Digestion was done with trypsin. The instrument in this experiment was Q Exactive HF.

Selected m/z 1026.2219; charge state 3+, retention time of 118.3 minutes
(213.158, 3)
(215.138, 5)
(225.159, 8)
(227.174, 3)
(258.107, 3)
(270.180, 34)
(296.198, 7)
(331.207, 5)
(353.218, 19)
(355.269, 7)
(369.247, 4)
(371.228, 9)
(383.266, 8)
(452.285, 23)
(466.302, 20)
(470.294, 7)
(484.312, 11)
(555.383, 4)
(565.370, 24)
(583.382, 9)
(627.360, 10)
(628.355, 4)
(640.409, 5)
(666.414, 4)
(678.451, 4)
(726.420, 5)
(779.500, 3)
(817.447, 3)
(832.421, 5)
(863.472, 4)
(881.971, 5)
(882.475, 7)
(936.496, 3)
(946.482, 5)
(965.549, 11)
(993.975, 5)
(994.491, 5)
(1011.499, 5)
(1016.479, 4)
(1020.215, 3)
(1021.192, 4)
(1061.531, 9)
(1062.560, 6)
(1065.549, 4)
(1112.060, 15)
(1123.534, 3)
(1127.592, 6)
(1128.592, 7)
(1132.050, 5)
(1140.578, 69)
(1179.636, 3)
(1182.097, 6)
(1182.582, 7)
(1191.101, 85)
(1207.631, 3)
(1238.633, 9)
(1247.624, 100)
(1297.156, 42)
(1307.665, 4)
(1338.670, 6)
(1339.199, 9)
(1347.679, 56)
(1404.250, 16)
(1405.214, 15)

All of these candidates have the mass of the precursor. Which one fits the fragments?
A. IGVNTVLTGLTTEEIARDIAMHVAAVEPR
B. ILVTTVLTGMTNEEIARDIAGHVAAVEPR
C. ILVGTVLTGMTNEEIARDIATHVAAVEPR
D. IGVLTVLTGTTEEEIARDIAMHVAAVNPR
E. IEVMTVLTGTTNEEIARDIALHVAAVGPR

D

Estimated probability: 99%
Marked peaks: VL internal at 213.158 | LT internal at 215.138 | b3 at 270.180 | a4 at 355.269 | GVLT internal at 371.228 | b4 at 383.266 | b5-H2O at 466.302 | b5 at 484.312 | a6 at 555.383 | b6-H2O at 565.370 | b6 at 583.382 | y6 at 627.360 | b7-H2O at 678.451 | y7 at 726.420 | b8-H2O at 779.500 | y15(2+) at 817.447 | y8 at 863.472 | y16(2+) at 881.971 | y16(2+)+i at 882.475 | y26(3+) at 936.496 | y17(2+) at 946.482 | parent-H2O(3+) at 1020.215 | y19(2+) at 1061.531 | y10 at 1065.549 | y20(2+) at 1112.060 | y21-NH3(2+) at 1132.050 | y21(2+) at 1140.578 | y22-H2O(2+) at 1182.097 | y22-NH3(2+) at 1182.582 | y22(2+) at 1191.101 | y23-H2O(2+) at 1238.633 | y23(2+) at 1247.624 | y24(2+) at 1297.156 | y25-H2O(2+) at 1338.670 | y25-NH3(2+) at 1339.199 | y25(2+) at 1347.679 | y26(2+) at 1404.250